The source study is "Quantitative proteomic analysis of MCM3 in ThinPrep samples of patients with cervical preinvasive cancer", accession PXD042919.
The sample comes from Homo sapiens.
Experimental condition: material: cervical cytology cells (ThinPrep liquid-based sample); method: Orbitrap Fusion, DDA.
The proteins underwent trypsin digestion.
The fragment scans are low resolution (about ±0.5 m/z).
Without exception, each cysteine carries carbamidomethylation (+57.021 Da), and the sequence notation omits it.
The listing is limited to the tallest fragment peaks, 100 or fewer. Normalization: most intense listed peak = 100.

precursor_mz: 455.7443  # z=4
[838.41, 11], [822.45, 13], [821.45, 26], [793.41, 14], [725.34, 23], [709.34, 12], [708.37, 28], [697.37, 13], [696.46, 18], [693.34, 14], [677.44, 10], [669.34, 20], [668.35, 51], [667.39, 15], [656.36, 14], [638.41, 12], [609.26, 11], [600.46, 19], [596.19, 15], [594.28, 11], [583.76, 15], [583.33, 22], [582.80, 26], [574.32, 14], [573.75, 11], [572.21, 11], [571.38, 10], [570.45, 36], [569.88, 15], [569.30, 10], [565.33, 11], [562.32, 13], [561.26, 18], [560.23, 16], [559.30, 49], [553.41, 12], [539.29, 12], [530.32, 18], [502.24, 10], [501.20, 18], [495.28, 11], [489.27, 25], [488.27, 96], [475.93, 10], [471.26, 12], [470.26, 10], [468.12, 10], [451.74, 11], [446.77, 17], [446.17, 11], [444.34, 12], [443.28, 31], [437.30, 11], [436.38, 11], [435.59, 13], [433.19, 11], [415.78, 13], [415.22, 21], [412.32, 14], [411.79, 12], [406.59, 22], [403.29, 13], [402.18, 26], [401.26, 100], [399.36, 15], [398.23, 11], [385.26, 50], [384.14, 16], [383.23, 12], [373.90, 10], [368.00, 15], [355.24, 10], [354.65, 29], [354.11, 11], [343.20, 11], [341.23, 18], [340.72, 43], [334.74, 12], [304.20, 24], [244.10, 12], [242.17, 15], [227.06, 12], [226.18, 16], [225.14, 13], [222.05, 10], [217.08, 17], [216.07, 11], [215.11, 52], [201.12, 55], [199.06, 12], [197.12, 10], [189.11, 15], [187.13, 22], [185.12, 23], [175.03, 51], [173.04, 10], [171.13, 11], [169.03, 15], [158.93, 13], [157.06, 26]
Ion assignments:
175.03	y1+
201.12	y3++
242.17	a2+
304.20	y2+
385.26	b3+
401.26	y3+
402.18	y3+ 13C
470.26	y4-H2O+
471.26	y4-NH3+
488.27	y4+
489.27	y4+ 13C
539.29	b8++
559.30	y5+
560.23	y5+ 13C
582.80	b9++
656.36	y6+
708.37	b5+
709.34	b5+ 13C
821.45	b6+
822.45	b6+ 13C
Candidates:
- IRDWHLKQSPASPER (99%)
Chemical formula: C80H126N26O23
Matched intensity: 34%
Bonds covered: 10 of 14
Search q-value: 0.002
From protein: Keratin, type I cytoskeletal 13 (KRT13, P13646)
Measured neutral mass: 1818.948 Da